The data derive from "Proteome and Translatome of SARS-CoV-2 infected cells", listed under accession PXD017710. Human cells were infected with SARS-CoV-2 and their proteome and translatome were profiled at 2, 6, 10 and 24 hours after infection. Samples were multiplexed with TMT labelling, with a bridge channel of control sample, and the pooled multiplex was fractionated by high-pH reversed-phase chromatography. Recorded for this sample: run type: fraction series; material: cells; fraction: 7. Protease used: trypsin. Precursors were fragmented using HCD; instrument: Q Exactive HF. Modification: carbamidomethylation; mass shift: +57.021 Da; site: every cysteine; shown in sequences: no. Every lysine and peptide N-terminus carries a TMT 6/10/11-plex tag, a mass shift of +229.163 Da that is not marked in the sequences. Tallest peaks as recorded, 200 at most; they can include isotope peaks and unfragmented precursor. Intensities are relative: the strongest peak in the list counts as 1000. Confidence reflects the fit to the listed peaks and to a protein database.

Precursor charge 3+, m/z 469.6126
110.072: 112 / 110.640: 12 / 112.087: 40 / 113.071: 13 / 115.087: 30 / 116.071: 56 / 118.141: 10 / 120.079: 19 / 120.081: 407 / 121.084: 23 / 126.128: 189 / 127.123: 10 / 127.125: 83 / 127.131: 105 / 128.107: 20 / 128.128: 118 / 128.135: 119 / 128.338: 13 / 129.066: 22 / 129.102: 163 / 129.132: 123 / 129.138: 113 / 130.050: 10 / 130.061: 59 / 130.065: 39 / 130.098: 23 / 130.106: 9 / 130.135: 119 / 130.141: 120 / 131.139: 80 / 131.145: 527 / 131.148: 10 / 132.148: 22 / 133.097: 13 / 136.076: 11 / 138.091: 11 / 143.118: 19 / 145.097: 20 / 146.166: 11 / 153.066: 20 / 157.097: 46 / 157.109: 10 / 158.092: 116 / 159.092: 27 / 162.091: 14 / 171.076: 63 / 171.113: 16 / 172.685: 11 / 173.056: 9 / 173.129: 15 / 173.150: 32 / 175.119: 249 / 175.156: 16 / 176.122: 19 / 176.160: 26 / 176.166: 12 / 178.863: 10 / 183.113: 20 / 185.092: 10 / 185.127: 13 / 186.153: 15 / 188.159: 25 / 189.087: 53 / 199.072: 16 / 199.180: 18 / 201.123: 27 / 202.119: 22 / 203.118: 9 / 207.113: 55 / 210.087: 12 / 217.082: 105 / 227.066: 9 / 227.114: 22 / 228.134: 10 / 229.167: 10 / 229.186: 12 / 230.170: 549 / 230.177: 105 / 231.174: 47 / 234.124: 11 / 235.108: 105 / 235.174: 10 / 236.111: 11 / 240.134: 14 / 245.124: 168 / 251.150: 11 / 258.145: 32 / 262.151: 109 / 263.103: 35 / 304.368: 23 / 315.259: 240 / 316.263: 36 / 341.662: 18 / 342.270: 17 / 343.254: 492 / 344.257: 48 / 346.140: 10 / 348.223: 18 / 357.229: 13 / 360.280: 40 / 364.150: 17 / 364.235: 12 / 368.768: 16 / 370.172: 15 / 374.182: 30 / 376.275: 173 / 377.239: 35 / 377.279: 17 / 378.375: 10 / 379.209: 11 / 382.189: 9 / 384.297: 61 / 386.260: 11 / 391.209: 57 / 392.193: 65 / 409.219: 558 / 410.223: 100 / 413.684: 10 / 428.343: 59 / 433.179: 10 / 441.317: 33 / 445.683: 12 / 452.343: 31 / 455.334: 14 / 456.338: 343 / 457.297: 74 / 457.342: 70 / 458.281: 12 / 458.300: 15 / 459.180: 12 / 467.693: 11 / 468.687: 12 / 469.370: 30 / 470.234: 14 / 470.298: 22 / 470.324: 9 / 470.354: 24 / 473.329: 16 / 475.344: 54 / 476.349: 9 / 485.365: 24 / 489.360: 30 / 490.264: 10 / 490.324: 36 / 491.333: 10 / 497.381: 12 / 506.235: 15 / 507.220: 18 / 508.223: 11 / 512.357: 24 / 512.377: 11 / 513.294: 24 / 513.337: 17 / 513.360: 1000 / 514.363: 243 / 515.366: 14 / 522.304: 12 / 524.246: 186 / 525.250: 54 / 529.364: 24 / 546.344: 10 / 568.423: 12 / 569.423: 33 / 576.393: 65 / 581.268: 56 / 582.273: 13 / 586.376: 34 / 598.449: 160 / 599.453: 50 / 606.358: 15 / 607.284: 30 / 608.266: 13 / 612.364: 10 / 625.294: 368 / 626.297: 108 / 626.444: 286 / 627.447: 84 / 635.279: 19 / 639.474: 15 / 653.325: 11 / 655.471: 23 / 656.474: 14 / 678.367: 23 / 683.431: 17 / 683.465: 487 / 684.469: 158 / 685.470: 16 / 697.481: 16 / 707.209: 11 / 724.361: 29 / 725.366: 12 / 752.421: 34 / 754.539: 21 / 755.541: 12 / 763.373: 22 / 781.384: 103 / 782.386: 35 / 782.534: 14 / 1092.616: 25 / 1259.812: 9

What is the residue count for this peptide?
It has 11 residues.

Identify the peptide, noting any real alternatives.
1) LLGLGVTDFSR | high

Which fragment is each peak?
112.087 → imm R-NH3
120.081 → imm F
121.084 → imm F 13C
126.128 → reporter ion
127.123 → reporter ion
127.125 → reporter ion
127.131 → reporter ion
128.128 → reporter ion
128.135 → reporter ion
129.102 → internal-GV-CO
129.132 → reporter ion
129.138 → reporter ion
130.135 → reporter ion
130.141 → reporter ion
131.139 → reporter ion
131.145 → reporter ion
131.148 → reporter ion
132.148 → reporter ion 13C
143.118 → internal-LG-CO
157.097 → internal-GV
157.109 → y1-H2O
158.092 → y1-NH3
171.113 → internal-LG
173.129 → internal-VT-CO
175.119 → y1
176.122 → y1 13C
183.113 → internal-VT-H2O
189.087 → internal-TD-CO
199.072 → internal-TD-H2O
201.123 → internal-VT
207.113 → internal-FS-CO
217.082 → internal-TD
228.134 → internal-GLG
230.170 → tag ion
231.174 → tag ion 13C
235.108 → internal-FS
236.111 → internal-FS 13C
240.134 → internal-GVT-H2O
245.124 → y2-NH3
258.145 → internal-GVT
262.151 → y2
263.103 → internal-DF
315.259 → a1
316.263 → a1 13C
343.254 → b1
344.257 → b1 13C
346.140 → internal-TDF-H2O
364.150 → internal-TDF
382.189 → y7-H2O^2
391.209 → y3-H2O
392.193 → y3-NH3
409.219 → y3
410.223 → y3 13C
428.343 → a2
456.338 → b2
457.342 → b2 13C
485.365 → a3
506.235 → y4-H2O
507.220 → y4-NH3
508.223 → y4-NH3 13C
513.360 → b3
514.363 → b3 13C
515.366 → b3 13C2
524.246 → y4
525.250 → y4 13C
598.449 → a4
599.453 → a4 13C
607.284 → y5-H2O
608.266 → y5-NH3
625.294 → y5
626.297 → y5 13C
626.444 → b4
627.447 → b4 13C
655.471 → a5
656.474 → a5 13C
683.465 → b5
684.469 → b5 13C
685.470 → b5 13C2
724.361 → y6
725.366 → y6 13C
754.539 → a6
755.541 → a6 13C
763.373 → y7-H2O
781.384 → y7
782.386 → y7 13C
782.534 → b6

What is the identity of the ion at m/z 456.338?
What appears at m/z 456.338 is b2, namely the first 2 residues (LL), charge 1+.